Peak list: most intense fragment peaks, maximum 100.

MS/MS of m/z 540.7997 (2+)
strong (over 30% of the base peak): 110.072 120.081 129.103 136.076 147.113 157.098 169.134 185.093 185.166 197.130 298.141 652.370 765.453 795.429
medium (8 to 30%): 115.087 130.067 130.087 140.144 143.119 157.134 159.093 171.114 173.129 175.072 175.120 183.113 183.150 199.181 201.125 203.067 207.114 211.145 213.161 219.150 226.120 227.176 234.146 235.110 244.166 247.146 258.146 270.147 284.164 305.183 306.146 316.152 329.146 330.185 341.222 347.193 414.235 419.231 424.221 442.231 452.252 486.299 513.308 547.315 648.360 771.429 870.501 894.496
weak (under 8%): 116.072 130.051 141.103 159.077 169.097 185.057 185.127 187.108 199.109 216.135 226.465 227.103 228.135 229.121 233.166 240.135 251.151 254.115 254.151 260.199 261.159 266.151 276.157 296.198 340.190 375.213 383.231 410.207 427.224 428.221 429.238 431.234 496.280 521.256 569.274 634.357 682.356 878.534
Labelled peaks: [(147.113, "y1 +K"), (234.146, "y2 +S"), (305.183, "y3 +A"), (452.252, "y4 +F"), (270.147, "y5++ +S"), (652.370, "y6 +I"), (765.453, "y7 +L"), (383.231, "y7++"), (878.534, "y8 +I"), (203.067, "b2 +DS"), (316.152, "b3 +I"), (429.238, "b4 +L"), (129.103, "y1-H2O"), (130.087, "y1-NH3"), (216.135, "y2-H2O"), (634.357, "y6-H2O"), (185.057, "b2-H2O"), (298.141, "b3-H2O"), (175.072, "a2"), (306.146, "SFA internal"), (419.231, "ISFA internal"), (120.081, "imm(F)")]
Peptide candidates:
1. DSILISFASK | firm
Modifications: none; Formula: C49H81N11O16; Precursor mass error: -1.3 ppm; Backbone bonds with an ion: 8 of 9; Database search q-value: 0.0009; Observed mass: 1079.585 Da; Residues whose order the peaks leave open: D1-S2

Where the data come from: The proteins were cleaved with trypsin. Precursors were fragmented using HCD.